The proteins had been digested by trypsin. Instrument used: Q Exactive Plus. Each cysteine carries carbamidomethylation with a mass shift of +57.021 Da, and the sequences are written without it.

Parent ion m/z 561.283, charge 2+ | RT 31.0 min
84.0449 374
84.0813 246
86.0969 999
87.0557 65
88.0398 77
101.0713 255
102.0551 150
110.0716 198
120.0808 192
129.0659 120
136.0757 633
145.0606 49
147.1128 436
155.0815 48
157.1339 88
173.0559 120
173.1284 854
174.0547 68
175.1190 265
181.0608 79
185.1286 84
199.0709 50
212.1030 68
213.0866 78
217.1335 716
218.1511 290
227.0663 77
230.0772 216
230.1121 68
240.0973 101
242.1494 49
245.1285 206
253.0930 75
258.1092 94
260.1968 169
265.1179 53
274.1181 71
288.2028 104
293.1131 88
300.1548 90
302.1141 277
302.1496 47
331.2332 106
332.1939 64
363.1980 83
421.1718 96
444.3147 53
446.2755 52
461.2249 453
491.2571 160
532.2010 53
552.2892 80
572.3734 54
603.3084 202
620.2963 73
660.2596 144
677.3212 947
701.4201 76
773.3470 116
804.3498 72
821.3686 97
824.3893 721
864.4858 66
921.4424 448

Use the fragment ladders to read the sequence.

Since the precursor at m/z 561.283 has charge 2+, its neutral mass is 1120.551 Da.

For the y series, read from the C-terminus and start from water plus a proton (19.018):
y1 175.1190: +156.1012 = R
y3 363.1980: +188.0790 = a gap, perhaps G + M, or S + T
y4 491.2571: +128.0591 = Q
y5 620.2963: +129.0392 = E
y6 677.3212: +57.0249 = G
y7 824.3893: +147.0681 = F
y8 921.4424: +97.0531 = P
Gap between the last y ion and the whole peptide (MH+): 200.12 = a gap, perhaps L/I + S, or T + V

Result: {200.12}PFGEQ{188.0790}R, incomplete where a mass is shown.

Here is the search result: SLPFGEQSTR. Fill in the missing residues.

SL accounts for the 200.12 gap (calc. 200.116).
ST accounts for the 188.0790 gap (calc. 188.080).
Its calculated mass is 1120.551 Da, and the precursor gives 1120.551.

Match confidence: confident
What each peak is: 84.0449 (E-H2O immonium), 86.0969 (L/I immonium), 101.0713 (Q immonium), 102.0551 (E immonium), 120.0808 (F immonium), 173.1284 (a2), 175.1190 (y1), 217.1335 (int(PF-CO)), 230.1121 (int(EQ-CO)), 240.0973 (int(EQ-H2O)), 245.1285 (int(PF)), 258.1092 (int(EQ)), 302.1496 (int(PFG)), 363.1980 (y3), 461.2249 (y8(2+)), 491.2571 (y4), 620.2963 (y5), 677.3212 (y6), 824.3893 (y7), 921.4424 (y8)